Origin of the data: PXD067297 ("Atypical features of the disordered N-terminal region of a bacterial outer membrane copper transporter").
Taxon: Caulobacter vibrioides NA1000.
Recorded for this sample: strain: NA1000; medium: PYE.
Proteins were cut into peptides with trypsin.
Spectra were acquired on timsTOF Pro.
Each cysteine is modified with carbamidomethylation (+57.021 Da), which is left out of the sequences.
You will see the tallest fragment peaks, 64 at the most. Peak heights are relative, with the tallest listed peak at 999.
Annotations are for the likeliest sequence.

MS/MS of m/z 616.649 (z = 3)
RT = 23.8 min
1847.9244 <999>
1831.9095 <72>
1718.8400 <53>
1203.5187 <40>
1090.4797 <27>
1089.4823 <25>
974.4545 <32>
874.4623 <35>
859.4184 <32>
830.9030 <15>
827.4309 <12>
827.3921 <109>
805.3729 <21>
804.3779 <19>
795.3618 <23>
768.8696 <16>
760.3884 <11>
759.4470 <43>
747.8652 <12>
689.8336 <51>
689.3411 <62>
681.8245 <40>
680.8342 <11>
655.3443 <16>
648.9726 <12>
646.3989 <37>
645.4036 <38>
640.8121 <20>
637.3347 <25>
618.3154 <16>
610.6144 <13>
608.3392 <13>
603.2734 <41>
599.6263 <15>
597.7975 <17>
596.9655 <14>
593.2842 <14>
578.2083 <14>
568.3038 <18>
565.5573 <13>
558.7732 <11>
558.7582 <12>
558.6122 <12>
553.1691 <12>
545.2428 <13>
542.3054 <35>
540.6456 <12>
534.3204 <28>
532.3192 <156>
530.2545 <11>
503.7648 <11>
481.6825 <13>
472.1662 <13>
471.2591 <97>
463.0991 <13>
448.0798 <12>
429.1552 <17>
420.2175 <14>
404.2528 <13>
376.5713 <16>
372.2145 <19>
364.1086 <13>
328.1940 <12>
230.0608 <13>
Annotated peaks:
mz,ion
532.3192,y5
645.4036,y6
759.4470,y7
874.4623,y8
640.8121,y12^2+
689.3411,y13^2+
471.2591,b4
568.3038,b5
655.3443,b6
827.3921,b8
974.4545,b9
1089.4823,b10
545.2428,b10^2+
1203.5187,b11
680.8342,y13-NH3^2+
795.3618,y15-NH3^2+
637.3347,b6-H2O
1847.9244,precursor
1090.4797,b10 M+1
Best hit: KLNDPSGDFDNLGATKR (confidence 99%)
PTMs: none
Chemical formula: C78H126N24O28
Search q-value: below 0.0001
Protein: TonB-dependent receptor (CCNA_01859, A0A0H3C8C8)
Precursor neutral mass: 1846.925 Da
Order taken from the database: K1-D4, G7-D8, G13-R17